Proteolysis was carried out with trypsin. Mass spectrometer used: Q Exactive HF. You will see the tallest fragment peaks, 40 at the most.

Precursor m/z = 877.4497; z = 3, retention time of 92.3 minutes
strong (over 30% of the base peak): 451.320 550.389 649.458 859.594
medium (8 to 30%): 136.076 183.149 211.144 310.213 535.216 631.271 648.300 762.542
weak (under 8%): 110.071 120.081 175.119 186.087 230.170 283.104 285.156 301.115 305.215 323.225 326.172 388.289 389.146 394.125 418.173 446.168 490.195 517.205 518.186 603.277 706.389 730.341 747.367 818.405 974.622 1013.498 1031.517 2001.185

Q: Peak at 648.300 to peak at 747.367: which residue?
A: Observed difference: 99.067. Matching residue: valine (V). Residue mass: 99.068.

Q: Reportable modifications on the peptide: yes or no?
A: Affirmative: a TMTpro tag on K21.

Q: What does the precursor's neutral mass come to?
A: Applying (m/z − 1.00728) × 3 yields 2629.327 Da.

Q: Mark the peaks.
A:
* 451.32 = y1 +K(tmtpro)
* 550.39 = y2 +V
* 649.46 = y3 +V
* 762.54 = y4 +L
* 859.59 = y5 +P
* 974.62 = y6 +D
* 301.12 = b3 +EGN
* 535.22 = b5 +YA
* 648.30 = b6 +I
* 747.37 = b7 +V
* 818.41 = b8 +A
* 1031.52 = b10 +NV
* 283.10 = b3-H2O
* 446.17 = b4-H2O
* 517.21 = b5-H2O
* 518.19 = b5-NH3
* 631.27 = b6-NH3
* 730.34 = b7-NH3
* 1013.50 = b10-H2O
* 183.15 = int. PL-CO
* 186.09 = int. AN
* 211.14 = int. PL
* 285.16 = int. VAN
* 310.21 = int. PLV
* 326.17 = int. DPL
* 394.13 = int. DYD
* 136.08 = immonium Y
* 305.22 = whole tag

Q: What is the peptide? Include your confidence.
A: EGNYAIVANVESMDYDPLVVK(tmtpro)
Posterior probability: 99%

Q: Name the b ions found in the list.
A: b3, b5, b6, b7, b8 and b10.

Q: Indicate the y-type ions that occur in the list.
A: y1, y2, y3, y4, y5 and y6.